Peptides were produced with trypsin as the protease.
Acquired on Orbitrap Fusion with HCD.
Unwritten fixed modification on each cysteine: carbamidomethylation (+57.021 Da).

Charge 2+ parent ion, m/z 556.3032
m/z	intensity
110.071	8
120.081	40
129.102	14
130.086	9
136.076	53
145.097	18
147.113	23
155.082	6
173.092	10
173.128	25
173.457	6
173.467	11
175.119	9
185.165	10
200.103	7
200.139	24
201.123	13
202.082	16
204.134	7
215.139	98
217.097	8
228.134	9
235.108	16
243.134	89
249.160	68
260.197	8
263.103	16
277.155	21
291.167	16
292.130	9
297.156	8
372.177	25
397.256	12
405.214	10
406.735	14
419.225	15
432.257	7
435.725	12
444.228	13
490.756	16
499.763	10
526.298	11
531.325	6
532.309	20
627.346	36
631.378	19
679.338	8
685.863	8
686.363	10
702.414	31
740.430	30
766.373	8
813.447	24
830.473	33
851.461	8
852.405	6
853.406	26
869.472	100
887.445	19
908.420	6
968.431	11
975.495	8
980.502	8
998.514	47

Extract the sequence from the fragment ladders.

Converting the precursor at m/z 556.3032 (2+) to neutral mass gives 1110.592 Da.

y ions: C-terminus first, starting mass water plus a proton (19.018):
y1 147.113: +128.095 = K
y2 260.197: +113.084 = L/I
y3 397.256: +137.059 = H
y4 526.298: +129.042 = E
y5 627.346: +101.048 = T
y6 740.430: +113.084 = L/I
y7 869.472: +129.042 = E
y8 998.514: +129.042 = possibly E
Spacing between the final y ion and MH+: 113.09 = L/I

b-ion series, N-terminus onward, starting at 1.007 (a proton):
b2 243.134: +242.127 = a gap that could be E + L/I, or K + N
b3 372.177: +129.043 = E
b ion 852.405: +480.228 = a stretch of undetermined residues
From the last b ion to the whole peptide (MH+, less water): 241.18 = a gap that could be K + L/I

Reading, N- to C-terminus: L[gap 129.042]ELTEHLK (unresolved stretches are given as masses). Leu and Ile weigh the same, so both are written L.

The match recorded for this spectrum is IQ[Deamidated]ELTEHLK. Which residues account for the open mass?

Q[Deamidated] accounts for the 129.042 gap (calc. 129.043).
Whole peptide: calculated 1110.592 Da, measured 1110.592.

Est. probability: 99%
Fragment annotation:
- y7, 869.472
- a2, 215.139
- b2, 243.134
- y8, 998.514
- y5, 627.346
- y6, 740.430
- b3, 372.177
- y1, 147.113
- y8-18(2+), 490.756
- y1-18, 129.102
- y3, 397.256
- y4, 526.298
- y8(2+), 499.763
- y1-17, 130.086
- y7-18, 851.461
- y8-18, 980.502
- imm(H), 110.071
- y2, 260.197
- b7, 852.405